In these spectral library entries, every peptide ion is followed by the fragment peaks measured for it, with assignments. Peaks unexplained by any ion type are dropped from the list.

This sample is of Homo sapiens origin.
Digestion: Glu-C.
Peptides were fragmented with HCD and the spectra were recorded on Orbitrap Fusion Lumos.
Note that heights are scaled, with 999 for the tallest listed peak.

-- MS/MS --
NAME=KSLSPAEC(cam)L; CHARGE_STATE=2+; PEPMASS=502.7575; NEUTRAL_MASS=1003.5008
Peak m/z	rel. int.	Annotation
84.045	169	immonium E-H2O
84.081	374	immonium K-NH3
86.097	999	immonium L/I
102.055	141	immonium E
132.102	150	y1
133.043	244	immonium C(cam)
274.122	61	y2-H2O
292.133	225	y2
298.140	77	internal PAE
398.240	78	b4-H2O
416.251	83	b4
584.341	125	b6
589.266	67	y5
695.375	75	b7-H2O
713.385	194	b7
873.415	87	b8
Estimated confidence: 98%

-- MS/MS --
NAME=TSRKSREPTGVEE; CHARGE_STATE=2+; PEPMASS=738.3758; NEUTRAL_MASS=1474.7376
Peak m/z	rel. int.	Annotation
259.093	89	y2-H2O
277.103	42	y2
345.188	115	b3
355.197	27	internal PTGV
423.232	45	b7(2+)
473.284	22	b4
513.276	25	b9-H2O(2+)
542.282	57	b10-NH3(2+)
550.791	22	b10(2+)
591.816	121	b11-NH3(2+)
600.328	51	b11(2+)
600.832	55	b11(2+)+i
613.282	27	y6-H2O
631.294	177	y6
644.337	46	y11(2+)
656.336	79	b12-NH3(2+)
664.850	355	b12(2+)
716.413	59	b6
729.371	557	prec-H2O(2+)
729.867	999	prec-NH3(2+)
828.431	55	b7-NH3
845.460	69	b7
916.439	30	y8
1003.468	66	y9
1026.536	25	b9-NH3
1083.551	25	b10-NH3
1131.566	125	y10
1182.622	24	b11-NH3
Estimated confidence: 99%